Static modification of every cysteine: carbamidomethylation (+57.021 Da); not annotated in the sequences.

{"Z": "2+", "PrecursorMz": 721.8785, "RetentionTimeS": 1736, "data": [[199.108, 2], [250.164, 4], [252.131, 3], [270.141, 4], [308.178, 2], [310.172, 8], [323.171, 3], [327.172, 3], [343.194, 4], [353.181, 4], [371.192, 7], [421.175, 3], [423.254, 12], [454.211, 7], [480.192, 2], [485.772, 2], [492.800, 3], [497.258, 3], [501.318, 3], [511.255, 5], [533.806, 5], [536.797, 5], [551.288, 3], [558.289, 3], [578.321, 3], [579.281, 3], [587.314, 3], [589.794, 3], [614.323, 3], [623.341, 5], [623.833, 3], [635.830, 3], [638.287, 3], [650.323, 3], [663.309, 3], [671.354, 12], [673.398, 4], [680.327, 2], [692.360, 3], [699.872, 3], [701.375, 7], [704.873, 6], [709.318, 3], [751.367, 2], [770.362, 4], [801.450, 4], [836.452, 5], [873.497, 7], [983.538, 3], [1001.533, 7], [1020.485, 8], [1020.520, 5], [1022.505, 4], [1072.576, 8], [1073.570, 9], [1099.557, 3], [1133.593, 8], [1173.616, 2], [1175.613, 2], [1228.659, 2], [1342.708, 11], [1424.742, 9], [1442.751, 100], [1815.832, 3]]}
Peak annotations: 310.172 (y(2)), 423.254 (y(3)), 673.398 (y(5)), 801.450 (y(6)), 1001.533 (y(8)), 1072.576 (y(9)), 536.797 (y(9) 2+), 1173.616 (y(10)), 587.314 (y(10) 2+), 671.354 (y(12) 2+), 199.108 (b(2)), 270.141 (b(3)), 371.192 (b(4)), 770.362 (b(8)), 454.211 (b(9) 2+), 1020.520 (b(10)), 1133.593 (b(11)), 983.538 (y(8)-H2O), 578.321 (y(10)-H2O 2+), 614.323 (y(11)-NH3 2+), 252.131 (b(3)-H2O), 353.181 (b(4)-H2O), 558.289 (b(11)-H2O 2+), 343.194 (a(4)), 1442.751 (p)
First choice: TPATAEAQHIIYK
Certainty: 99%
Next best: nothing close
Mods: none
Monoisotopic mass: 1441.7565 Da
Precursor error: -9.8 ppm
Explained intensity: 59%
Source protein: Ethanolamine-phosphate phospho-lyase (ETNPPL, Q5E9S4)
Residues: 379-391
Neutral mass: 1441.742 Da

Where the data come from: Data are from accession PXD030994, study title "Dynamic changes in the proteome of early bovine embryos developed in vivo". This sample is of Bos taurus origin. Experimental condition: strain: Holstein (donor dams); material: pooled embryos; setting: developed in vivo; time: blastocyst. The proteins underwent trypsin digestion. Measurements were performed with timsTOF Pro as the instrument.